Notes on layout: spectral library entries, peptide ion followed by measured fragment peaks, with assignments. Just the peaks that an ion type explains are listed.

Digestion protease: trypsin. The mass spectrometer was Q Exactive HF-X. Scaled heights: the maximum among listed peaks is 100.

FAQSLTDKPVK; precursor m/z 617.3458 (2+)
101.07 [52] = imm(Q); 120.08 [100] = imm(F); 129.10 [34] = y1-H2O; 130.09 [18] = y1-NH3;
147.11 [26] = y1; 191.12 [61] = a2; 197.13 [6] = internal PV; 198.09 [8] = internal QS-H2O;
200.10 [12] = internal AQ; 201.12 [6] = internal SL; 216.10 [8] = internal QS; 219.11 [33] = b2;
244.13 [12] = internal DK; 325.22 [7] = y3-H2O; 343.23 [50] = y3; 345.18 [8] = internal TDK;
347.17 [16] = b3; 416.19 [7] = b4-H2O; 417.20 [7] = internal SLTD; 434.20 [6] = b4;
471.33 [35] = y4; 499.28 [23] = y9-H2O++; 499.78 [31] = y9-NH3++; 508.29 [8] = y9++;
543.81 [10] = y10++; 586.36 [11] = y5; 687.40 [34] = y6; 800.49 [19] = y7;
887.51 [57] = y8; 998.55 [15] = y9-NH3; 1015.58 [14] = y9
Match confidence: almost certain, 99%

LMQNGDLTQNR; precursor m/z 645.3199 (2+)
101.07 [69] = imm(Q); 112.09 [18] = imm(R-NH3); 158.09 [25] = y1-NH3; 175.12 [100] = y1;
217.14 [35] = a2; 245.13 [26] = b2; 417.22 [29] = y3; 518.26 [41] = y4;
631.34 [46] = y5; 803.39 [37] = y7; 917.44 [53] = y8; 1028.47 [24] = y9-NH3;
1045.49 [32] = y9
Match confidence: almost certain, 99%